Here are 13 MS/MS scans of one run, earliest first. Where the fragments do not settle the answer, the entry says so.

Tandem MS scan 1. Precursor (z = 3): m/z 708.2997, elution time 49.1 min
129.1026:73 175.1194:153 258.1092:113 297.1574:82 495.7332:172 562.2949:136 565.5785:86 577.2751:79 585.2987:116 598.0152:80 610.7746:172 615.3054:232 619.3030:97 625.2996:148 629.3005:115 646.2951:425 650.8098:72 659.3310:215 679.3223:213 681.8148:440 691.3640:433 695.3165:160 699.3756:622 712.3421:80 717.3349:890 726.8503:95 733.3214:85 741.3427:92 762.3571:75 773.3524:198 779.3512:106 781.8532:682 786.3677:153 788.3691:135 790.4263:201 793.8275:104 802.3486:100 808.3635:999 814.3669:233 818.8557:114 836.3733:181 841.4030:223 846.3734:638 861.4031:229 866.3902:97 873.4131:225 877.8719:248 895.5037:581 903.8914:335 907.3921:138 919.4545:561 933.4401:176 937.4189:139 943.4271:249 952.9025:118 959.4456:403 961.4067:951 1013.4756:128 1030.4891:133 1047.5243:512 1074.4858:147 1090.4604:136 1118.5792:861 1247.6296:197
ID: AEDDEEAAATEGESDVRGDR as its M+1 isotope, probability 99%
Modified residues: none; Formula: C81H128N26O41; Explained intensity: 33%; Protein: Non-specific serine/threonine protein kinase (BN1205_015350, B9Q562); Order not fixed by the main ion series: A1-E2, T10-E11, E13-D19
Fragment matches: 175.1194 y1, 495.7332 y9(2+), 610.7746 y11(2+), 646.2951 y12(2+), 681.8148 y13(2+), 717.3349 y14(2+), 773.3524 y15-NH3(2+), 781.8532 y15(2+), 846.3734 y16(2+), 903.8914 y17(2+), 933.4401 y8, 952.9025 y18-NH3(2+), 961.4067 y18(2+)

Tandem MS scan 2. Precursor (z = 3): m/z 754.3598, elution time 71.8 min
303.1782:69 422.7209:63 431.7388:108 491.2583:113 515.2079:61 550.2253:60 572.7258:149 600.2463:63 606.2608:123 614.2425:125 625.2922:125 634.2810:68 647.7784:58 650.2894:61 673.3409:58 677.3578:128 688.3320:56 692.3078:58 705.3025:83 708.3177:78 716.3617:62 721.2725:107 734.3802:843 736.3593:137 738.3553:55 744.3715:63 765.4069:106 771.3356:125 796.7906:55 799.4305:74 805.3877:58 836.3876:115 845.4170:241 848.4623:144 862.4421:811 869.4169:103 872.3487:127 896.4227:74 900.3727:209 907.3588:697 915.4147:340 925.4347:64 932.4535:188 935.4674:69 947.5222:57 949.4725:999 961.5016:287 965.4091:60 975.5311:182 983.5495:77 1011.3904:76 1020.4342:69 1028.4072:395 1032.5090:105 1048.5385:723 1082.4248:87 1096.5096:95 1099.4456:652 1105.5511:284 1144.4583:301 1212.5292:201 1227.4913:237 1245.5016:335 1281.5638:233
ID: GNEEAHDFQAISVQGSVTSGAR as its M+1 isotope, probability 90%
Modified residues: none; Formula: C93H146N30O36; Explained intensity: 40%; Order not fixed by the main ion series: G1-Q9, S16-V17, T18-S19, G20-R22
Fragment matches: 303.1782 y3, 422.7209 y9-H2O(2+), 491.2583 y5, 550.2253 b10(2+), 650.2894 b12(2+), 677.3578 y7, 734.3802 y8, 845.4170 y9-NH3, 862.4421 y9, 961.5016 y10, 1011.3904 b9-NH3, 1028.4072 b9, 1048.5385 y11, 1082.4248 b10-NH3, 1099.4456 b10, 1212.5292 b11

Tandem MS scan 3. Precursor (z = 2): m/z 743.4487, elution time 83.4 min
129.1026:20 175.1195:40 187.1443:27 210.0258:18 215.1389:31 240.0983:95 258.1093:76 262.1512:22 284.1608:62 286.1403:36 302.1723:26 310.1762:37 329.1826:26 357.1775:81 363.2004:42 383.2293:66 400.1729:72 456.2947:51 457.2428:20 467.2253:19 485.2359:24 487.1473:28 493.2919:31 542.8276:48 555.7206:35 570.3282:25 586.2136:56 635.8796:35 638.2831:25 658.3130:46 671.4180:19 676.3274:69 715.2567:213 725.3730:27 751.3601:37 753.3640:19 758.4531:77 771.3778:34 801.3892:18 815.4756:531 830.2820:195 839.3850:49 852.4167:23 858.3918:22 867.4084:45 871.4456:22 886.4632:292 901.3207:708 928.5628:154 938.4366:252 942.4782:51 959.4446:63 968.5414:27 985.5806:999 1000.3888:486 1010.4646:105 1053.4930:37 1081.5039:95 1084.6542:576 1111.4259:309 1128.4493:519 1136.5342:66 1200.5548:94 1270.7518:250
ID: TLSVVGIGSSKPLAR as its M+1 isotope, probability 99%
Modified residues: none; Formula: C65H117N19O20; Explained intensity: 39%; Order not fixed by the main ion series: T1-L2, S10-K11, P12-A14
Fragment matches: 175.1195 y1, 187.1443 a2, 215.1389 b2, 284.1608 b3-H2O, 302.1723 b3, 383.2293 b4-H2O, 456.2947 y4, 493.2919 y10(2+), 542.8276 y11(2+), 635.8796 y13(2+), 671.4180 y6, 758.4531 y7, 815.4756 y8, 928.5628 y9, 985.5806 y10, 1084.6542 y11, 1270.7518 y13

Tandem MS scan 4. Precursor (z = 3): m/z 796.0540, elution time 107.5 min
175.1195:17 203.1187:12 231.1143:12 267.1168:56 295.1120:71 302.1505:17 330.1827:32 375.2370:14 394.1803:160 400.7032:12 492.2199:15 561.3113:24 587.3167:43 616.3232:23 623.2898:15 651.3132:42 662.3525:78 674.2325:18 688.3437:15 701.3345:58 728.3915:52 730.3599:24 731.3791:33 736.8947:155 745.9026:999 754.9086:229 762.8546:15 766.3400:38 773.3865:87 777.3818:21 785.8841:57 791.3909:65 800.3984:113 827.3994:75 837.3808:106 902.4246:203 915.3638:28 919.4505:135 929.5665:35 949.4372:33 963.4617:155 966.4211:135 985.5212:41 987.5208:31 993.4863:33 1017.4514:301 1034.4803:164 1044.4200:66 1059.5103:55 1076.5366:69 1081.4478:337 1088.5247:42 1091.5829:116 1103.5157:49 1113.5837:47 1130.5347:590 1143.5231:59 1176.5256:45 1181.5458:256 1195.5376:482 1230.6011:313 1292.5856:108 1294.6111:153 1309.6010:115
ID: M[Oxidation]AKPQEVYIQFDQETGEVTR as its M+1 isotope, probability 95%
Modified residues: oxidation on M1; Formula: C103H161N27O36S; Explained intensity: 27%; Protein: Exportin, putative (BN1205_002330, B9QCZ2); Order not fixed by the main ion series: M1-E6, T15-E17, V18-T19
Fragment matches: 175.1195 y1, 375.2370 y3, 400.7032 b7(2+), 662.3525 y6, 701.3345 b6, 773.3865 y7-H2O, 791.3909 y7, 800.3984 b7, 902.4246 y8-NH3, 919.4505 y8, 963.4617 b8, 1017.4514 y9-NH3, 1034.4803 y9, 1181.5458 y10, 1292.5856 y11-NH3, 1309.6010 y11

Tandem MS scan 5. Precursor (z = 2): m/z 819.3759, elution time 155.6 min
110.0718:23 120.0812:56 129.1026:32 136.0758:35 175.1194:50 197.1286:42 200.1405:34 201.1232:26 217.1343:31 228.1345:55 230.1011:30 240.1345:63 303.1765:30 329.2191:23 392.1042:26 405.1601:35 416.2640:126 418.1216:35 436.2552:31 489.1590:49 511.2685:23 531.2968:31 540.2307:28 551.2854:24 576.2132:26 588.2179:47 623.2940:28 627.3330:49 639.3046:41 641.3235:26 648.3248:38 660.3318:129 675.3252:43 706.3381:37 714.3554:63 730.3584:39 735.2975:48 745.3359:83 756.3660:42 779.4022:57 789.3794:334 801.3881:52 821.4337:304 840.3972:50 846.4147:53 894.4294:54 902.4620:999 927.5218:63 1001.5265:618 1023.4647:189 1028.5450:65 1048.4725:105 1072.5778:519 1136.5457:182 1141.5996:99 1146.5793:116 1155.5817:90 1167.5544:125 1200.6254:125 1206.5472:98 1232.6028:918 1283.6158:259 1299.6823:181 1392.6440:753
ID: FPC[Carbamidomethyl]C[Carbamidomethyl]AVLEEDLAGR as its M+1 isotope, probability 99%
Modified residues: carbamidomethylation on C3 and carbamidomethylation on C4; Formula: C69H109N19O23S2; Explained intensity: 60%; Protein: Uncharacterized protein (BN1205_023620, A0A0F7V0W3); Order not fixed by the main ion series: A12-G13
Fragment matches: 120.0812 F immonium, 175.1194 y1, 217.1343 a2, 303.1765 y3, 392.1042 internal-C[Carbamidomethyl]C[Carbamidomethyl]A, 405.1601 b3, 416.2640 y4, 418.1216 internal-PC[Carbamidomethyl]C[Carbamidomethyl], 489.1590 internal-PC[Carbamidomethyl]C[Carbamidomethyl]A, 531.2968 y5, 660.3318 y6, 735.2975 b6, 745.3359 y13(2+), 789.3794 y7, 902.4620 y8, 1001.5265 y9, 1072.5778 y10, 1232.6028 y11, 1392.6440 y12

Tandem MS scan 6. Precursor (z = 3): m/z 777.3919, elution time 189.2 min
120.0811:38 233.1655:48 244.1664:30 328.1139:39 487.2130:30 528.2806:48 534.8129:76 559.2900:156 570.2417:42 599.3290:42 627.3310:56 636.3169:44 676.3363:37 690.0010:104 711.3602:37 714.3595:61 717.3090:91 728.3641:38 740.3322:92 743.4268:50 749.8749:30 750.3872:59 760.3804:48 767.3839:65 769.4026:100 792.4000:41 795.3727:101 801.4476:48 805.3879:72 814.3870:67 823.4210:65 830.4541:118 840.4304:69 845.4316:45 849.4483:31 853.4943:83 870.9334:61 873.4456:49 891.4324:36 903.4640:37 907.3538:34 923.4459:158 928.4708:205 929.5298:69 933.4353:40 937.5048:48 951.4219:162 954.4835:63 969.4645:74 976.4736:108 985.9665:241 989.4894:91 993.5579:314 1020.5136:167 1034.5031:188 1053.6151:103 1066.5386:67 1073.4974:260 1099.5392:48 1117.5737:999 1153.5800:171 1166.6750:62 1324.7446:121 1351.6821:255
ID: FIPDDLEFPHPPTSVSSLSDK as its M+2 isotope, probability 99%
Modified residues: none; Formula: C106H158N24O35; Explained intensity: 45%; Protein: NUC153 domain-containing protein (BN1205_018380, V4ZM93); Order not fixed by the main ion series: F1-I2, P9-H10, P12-V15, S16-K21
Fragment matches: 120.0811 F immonium, 233.1655 a2, 328.1139 internal-PDD, 559.2900 y11(2+), 570.2417 internal-PDDLE, 636.3169 y6, 676.3363 y13(2+), 690.0010 y19(3+), 717.3090 internal-PDDLEF, 749.8749 y14(2+), 805.3879 y8-NH3, 814.3870 y15(2+), 870.9334 y16(2+), 928.4708 y17(2+), 985.9665 y18(2+), 1020.5136 y10, 1034.5031 y19(2+), 1117.5737 y11, 1351.6821 y13

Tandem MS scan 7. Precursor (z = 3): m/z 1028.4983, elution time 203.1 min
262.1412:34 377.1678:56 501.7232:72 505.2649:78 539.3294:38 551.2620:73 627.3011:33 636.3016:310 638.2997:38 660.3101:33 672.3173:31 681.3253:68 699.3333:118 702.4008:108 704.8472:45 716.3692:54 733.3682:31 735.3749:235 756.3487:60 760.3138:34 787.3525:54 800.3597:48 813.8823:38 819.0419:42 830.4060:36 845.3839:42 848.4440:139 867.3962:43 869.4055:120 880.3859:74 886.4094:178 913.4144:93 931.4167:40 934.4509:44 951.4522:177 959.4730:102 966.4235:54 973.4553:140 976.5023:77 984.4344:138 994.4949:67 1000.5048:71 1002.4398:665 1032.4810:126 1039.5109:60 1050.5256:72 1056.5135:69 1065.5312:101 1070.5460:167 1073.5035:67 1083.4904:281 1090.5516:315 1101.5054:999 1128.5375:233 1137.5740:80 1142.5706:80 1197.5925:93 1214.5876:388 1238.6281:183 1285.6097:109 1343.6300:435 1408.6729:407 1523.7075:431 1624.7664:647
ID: AGSPEKETSDVIELTDGNFNQLVMKDDK as its M+3 isotope, probability 99%
Modified residues: none; Formula: C130H210N34O50S; Explained intensity: 69%; Order not fixed by the main ion series: A1-E7, T8-D10, G17-F19, D27-K28
Fragment matches: 262.1412 y2, 377.1678 y3, 501.7232 b10(2+), 505.2649 y4, 551.2620 b11(2+), 636.3016 y5, 672.3173 b13(2+), 681.3253 b7-H2O, 699.3333 b7, 704.8472 y12(2+), 735.3749 y6, 848.4440 y7, 869.4055 b9-H2O, 913.4144 b18-H2O(2+), 959.4730 y8-NH3, 976.5023 y8, 984.4344 b10-H2O, 1002.4398 b10, 1073.5035 a11, 1083.4904 b11-H2O, 1090.5516 y9, 1101.5054 b11, 1214.5876 b12, 1343.6300 b13, 1408.6729 y12, 1523.7075 y13, 1624.7664 y14

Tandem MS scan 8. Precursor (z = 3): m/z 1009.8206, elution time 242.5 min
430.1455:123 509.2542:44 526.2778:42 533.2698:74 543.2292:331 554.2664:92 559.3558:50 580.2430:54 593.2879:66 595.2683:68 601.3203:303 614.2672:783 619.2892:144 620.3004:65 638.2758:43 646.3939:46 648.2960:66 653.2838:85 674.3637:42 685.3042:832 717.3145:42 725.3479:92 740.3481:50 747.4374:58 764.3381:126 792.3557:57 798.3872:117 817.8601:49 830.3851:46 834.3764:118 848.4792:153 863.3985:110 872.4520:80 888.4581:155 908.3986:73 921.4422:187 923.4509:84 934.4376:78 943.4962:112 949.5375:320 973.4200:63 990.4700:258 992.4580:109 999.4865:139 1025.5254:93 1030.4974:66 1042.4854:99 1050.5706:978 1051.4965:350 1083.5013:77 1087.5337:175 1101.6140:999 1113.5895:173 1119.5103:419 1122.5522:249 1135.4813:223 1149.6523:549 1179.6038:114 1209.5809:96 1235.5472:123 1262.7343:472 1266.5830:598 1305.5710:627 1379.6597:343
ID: AAGPAWWNAPYFGDTELGPHTSVPDELK as its M+1 isotope, probability 85%
Modified residues: none; Formula: C140H196N34O42; Explained intensity: 14%; Protein: Uncharacterized protein (BN1205_062550, B9Q6Q4); Order not fixed by the main ion series: A1-W6, N8-A9, P10-Y11, F12-L17, T21-V23, P24-K28
Fragment matches: 526.2778 a6, 554.2664 b6, 601.3203 y5, 740.3481 b7, 888.4581 y8, 908.3986 b9-NH3, 921.4422 y17(2+), 1025.5254 y9, 1042.4854 y19-H2O(2+), 1051.4965 y19(2+), 1122.5522 y10, 1179.6038 y11

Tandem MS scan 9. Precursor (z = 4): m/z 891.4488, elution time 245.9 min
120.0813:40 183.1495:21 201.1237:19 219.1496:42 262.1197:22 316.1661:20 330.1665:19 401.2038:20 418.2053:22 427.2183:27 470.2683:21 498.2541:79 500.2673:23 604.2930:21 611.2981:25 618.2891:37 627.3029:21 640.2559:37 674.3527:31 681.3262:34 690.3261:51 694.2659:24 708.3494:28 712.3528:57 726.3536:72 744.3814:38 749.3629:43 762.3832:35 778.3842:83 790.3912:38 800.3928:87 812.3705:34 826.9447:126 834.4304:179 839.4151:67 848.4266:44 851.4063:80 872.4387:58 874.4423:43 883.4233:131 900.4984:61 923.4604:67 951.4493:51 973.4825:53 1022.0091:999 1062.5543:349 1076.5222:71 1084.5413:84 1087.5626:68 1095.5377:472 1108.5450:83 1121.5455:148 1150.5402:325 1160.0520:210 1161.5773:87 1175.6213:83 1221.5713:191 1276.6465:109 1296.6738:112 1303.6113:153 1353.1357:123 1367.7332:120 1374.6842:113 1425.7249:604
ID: FVSLEAPITDAVEFPYDNKPEHGAFLNSQGLR as its M+1 isotope, probability 90%
Modified residues: none; Formula: C162H241N41O50; Explained intensity: 53%; Protein: PST-A-like protein (BN1205_067380, B9Q807); Order not fixed by the main ion series: F1-P7, T9-V12, Y16-D17, N18-K19, P20-H22, G23-L26, N27-R32
Fragment matches: 120.0813 F immonium, 201.1237 internal-SL, 219.1496 a2, 316.1661 b3-H2O, 330.1665 internal-SLE, 401.2038 internal-SLEA, 427.2183 internal-PITD, 498.2541 internal-PITDA, 674.3527 y6, 744.3814 b7, 834.4304 y15(2+), 883.4233 y16-NH3(2+), 973.4825 y17(2+), 1022.0091 y18(2+), 1062.5543 y10, 1095.5377 y19(2+), 1108.5450 b20-H2O(2+), 1160.0520 y20(2+), 1353.1357 y24(2+), 1425.7249 y13

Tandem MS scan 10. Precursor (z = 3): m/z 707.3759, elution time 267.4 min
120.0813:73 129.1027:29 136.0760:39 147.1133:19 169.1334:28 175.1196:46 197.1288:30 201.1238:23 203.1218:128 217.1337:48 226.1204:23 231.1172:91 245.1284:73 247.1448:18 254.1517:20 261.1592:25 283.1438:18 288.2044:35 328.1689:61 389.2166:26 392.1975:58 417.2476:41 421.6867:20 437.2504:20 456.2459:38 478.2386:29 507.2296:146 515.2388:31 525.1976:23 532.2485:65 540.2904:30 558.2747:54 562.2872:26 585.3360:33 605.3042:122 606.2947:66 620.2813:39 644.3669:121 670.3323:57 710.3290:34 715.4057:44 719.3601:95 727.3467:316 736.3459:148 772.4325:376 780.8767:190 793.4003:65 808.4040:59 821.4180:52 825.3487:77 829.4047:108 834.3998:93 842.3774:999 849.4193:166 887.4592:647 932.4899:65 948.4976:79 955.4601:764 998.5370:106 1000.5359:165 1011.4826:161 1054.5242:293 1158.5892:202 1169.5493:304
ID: FVM[Oxidation]N[Deamidated]GGLILGTLDGANIEIR, probability 90%
Modified residues: oxidation on M3 and deamidation on N4; Formula: C93H154N24O30S; Explained intensity: 25%; Protein: Alpha-1,4 glucan phosphorylase (BN1205_094750, A0A125YFU7); Order not fixed by the main ion series: F1-V2, M3-L7, L9-T11, N16-I17
Fragment matches: 120.0813 F immonium, 175.1196 y1, 247.1448 b2, 288.2044 y2, 417.2476 y3, 644.3669 y5, 715.4057 y6, 736.3459 b7, 772.4325 y7, 849.4193 b8, 887.4592 y8, 1000.5359 y9

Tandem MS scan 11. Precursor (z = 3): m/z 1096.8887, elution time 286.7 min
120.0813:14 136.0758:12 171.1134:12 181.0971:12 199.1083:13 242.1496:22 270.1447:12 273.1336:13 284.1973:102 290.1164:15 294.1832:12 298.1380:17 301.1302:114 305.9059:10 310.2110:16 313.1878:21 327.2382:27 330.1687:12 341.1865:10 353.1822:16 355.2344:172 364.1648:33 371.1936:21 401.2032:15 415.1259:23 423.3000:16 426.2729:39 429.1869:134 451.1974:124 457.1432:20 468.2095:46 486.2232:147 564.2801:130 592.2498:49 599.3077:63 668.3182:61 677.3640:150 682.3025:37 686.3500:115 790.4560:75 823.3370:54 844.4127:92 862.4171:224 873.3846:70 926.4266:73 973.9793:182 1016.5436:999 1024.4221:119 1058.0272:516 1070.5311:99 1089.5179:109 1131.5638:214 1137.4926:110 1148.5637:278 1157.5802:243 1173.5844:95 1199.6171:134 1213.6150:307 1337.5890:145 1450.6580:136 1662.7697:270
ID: YHQYSSEELQALIDRLPAPTIPTATDLSSA as its M+1 isotope, probability 60%
Fragment matches: 136.0758 Y immonium, 270.1447 internal-APT, 273.1336 a2, 301.1302 b2, 313.1878 internal-LQA, 353.1822 internal-ELQ-H2O, 371.1936 internal-ELQ, 401.2032 internal-ATDL, 426.2729 internal-LQAL, 429.1869 b3, 592.2498 b4, 844.4127 y9-H2O, 862.4171 y9, 973.9793 b16(2+), 1058.0272 b18(2+), 1137.4926 b9, 1148.5637 b20-NH3(2+), 1173.5844 y12, 1213.6150 b21(2+)

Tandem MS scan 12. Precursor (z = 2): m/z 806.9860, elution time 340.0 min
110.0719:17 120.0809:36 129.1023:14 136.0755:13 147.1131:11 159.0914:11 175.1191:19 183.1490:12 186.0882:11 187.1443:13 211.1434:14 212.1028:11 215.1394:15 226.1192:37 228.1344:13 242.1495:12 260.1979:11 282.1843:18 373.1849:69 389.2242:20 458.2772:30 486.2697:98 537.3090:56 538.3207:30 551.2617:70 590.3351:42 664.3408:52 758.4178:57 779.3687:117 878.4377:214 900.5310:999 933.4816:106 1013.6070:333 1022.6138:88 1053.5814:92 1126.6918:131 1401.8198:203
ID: IPQFLLPPLFTAVR as its M+1 isotope, probability 85%
Modified residues: none; Formula: C80H126N18O17; Explained intensity: 64%; Protein: Oligomerisation domain protein (BN1205_090780, B9PNA1); Order not fixed by the main ion series: I1-P2, Q3-F4, P7-V13
Fragment matches: 120.0809 F immonium, 175.1191 y1, 183.1490 a2, 211.1434 b2, 226.1192 internal-PQ, 373.1849 internal-PQF, 458.2772 a4, 486.2697 b4, 900.5310 y8, 1013.6070 y9, 1126.6918 y10, 1401.8198 y12

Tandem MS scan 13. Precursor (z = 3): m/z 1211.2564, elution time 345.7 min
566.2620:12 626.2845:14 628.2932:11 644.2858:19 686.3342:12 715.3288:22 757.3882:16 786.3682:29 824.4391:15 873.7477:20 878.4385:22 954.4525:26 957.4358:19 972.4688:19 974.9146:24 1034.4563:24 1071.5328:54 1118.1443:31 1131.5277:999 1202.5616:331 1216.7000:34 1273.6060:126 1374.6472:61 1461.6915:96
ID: EVASAGEAASVVELSQEVAEAAASTAAPSGPMTWAER as its M+1 isotope, probability 90%
Modified residues: none; Formula: C153H244N42O58S; Explained intensity: 91%; Protein: MIF4G domain-containing protein (BN1205_016290, B9Q5H6); Order not fixed by the main ion series: E1-E7, S10-V11, E13-A23, S29-R37
Fragment matches: 566.2620 y10(2+), 626.2845 b7-H2O, 628.2932 y12-H2O(2+), 644.2858 b7, 715.3288 b8, 786.3682 b9, 954.4525 b11-H2O, 972.4688 b11, 1034.4563 y9, 1071.5328 b12, 1131.5277 y10, 1202.5616 y11, 1273.6060 y12, 1374.6472 y13, 1461.6915 y14

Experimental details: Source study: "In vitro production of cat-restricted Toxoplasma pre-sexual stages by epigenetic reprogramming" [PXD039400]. Organisms in this study: Homo sapiens and Toxoplasma gondii RH. Recorded for this sample: strain: RH AP2XII-1 mAID / AP2XI-2 mAID; material: infected human foreskin fibroblast cells; genotype: AP2XII-1 and AP2XI-2 conditional double knockdown (auxin-inducible degron); treatment: indole-3-acetic acid (AP2 depletion); time: 48 h; medium: DMEM with 10% fetal bovine serum. The protein sample was treated with trypsin for digestion. The spectra were recorded on Q Exactive HF.